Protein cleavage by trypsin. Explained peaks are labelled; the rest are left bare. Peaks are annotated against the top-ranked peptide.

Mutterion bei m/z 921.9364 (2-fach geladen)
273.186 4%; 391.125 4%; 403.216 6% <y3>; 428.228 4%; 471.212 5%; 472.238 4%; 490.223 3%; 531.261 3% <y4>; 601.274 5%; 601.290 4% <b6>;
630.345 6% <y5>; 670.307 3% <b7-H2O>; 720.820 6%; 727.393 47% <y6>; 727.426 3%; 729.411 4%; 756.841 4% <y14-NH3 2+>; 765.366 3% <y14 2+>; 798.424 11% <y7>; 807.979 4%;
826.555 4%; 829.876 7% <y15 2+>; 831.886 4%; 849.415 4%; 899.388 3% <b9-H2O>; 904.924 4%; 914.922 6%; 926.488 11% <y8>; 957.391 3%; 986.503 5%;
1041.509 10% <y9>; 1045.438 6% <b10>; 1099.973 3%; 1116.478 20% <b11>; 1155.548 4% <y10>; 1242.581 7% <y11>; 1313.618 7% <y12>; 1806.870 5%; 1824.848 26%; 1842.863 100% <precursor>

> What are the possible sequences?
LAESEASNDQAPVQMPR (confidence 0.99)

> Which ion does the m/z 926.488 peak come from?
The signal at m/z 926.488 is annotated y8: the last 8 residues (QAPVQMPR), charge 1+.

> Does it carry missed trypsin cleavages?
Zero.

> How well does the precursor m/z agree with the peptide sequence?
Taking 921.9362 as the calculated m/z, the error equals +0.3 ppm.

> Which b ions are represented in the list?
b6, b10 and b11.